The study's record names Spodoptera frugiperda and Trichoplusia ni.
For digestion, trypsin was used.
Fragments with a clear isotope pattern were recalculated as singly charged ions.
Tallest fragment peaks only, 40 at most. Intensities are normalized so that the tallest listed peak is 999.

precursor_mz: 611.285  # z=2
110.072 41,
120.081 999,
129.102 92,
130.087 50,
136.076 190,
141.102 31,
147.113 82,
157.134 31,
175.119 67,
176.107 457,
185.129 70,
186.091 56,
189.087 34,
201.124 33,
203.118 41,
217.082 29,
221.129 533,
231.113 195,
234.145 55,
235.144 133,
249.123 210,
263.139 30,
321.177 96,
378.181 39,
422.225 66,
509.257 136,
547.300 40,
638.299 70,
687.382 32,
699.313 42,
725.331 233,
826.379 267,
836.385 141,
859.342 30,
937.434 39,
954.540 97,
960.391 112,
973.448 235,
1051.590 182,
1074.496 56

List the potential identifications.
FTFTSESTSSK (secure, 99%)

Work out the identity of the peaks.
- imm. F, 120.081
- y1-H2O, 129.102
- y1-NH3, 130.087
- y1, 147.113
- internal-TS, 189.087
- internal-SE, 217.082
- a2, 221.129
- b2-H2O, 231.113
- y2, 234.145
- b2, 249.123
- y3, 321.177
- b3-H2O, 378.181
- y4, 422.225
- y5, 509.257
- y6, 638.299
- y7, 725.331
- y8, 826.379
- y9, 973.448
- y10, 1074.496